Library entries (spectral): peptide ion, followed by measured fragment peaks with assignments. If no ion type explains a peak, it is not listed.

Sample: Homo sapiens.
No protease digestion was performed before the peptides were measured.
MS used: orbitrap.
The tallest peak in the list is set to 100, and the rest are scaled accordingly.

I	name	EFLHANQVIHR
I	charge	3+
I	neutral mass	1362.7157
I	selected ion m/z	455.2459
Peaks
120.081(42) <F immonium>
175.119(64) <y1>
295.152(21) <y2-NH3>
312.179(74) <y2>
323.147(10) <internal-HAN>
425.263(100) <y3>
509.252(36) <b4-H2O>
524.331(32) <y4>
580.289(20) <b5-H2O>
635.365(12) <y5-NH3>
652.391(10) <y5>
694.331(50) <b6-H2O>
712.348(10) <b6>
766.434(22) <y6>
822.393(24) <b7-H2O>
837.471(36) <y7>
840.402(11) <b7>
957.506(12) <y8-NH3>
974.532(20) <y8>
Certainty: 0.99